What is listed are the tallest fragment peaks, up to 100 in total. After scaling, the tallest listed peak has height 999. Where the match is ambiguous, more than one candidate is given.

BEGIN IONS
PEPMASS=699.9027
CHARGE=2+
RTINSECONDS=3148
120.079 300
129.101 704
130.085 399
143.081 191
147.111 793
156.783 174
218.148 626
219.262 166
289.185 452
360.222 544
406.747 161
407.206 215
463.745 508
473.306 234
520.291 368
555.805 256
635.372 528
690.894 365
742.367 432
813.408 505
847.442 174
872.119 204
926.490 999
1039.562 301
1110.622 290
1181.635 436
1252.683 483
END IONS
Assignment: ERDLLDALIAAAK
Probability correct: 99%
Close rivals: nothing close
Modifications: none; Formula: C61H107N17O20; Precursor error: +2.2 ppm; Matched intensity: 89%; Cleavages seen: 8 of 12; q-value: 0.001
What each peak is:
- b(8), 926.490
- y(1), 147.111
- y(1)-H2O, 129.101
- y(2), 218.148
- y(4), 360.222
- y(12)(2+), 635.372
- b(8)(2+), 463.745
- b(7), 813.408
- b(12), 1252.683
- y(3), 289.185
- b(11), 1181.635
- b(6), 742.367
- y(1)-NH3, 130.085
- b(9)(2+), 520.291
- p-H2O(2+), 690.894
- b(9), 1039.562
- b(10), 1110.622
- b(10)(2+), 555.805
- y(5), 473.306
- b(7)(2+), 407.206
- internal-AA, 143.081

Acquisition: The protein sample was treated with trypsin for digestion. The mass spectrometer used was Orbitrap Exploris 480, with HCD as the fragmentation method.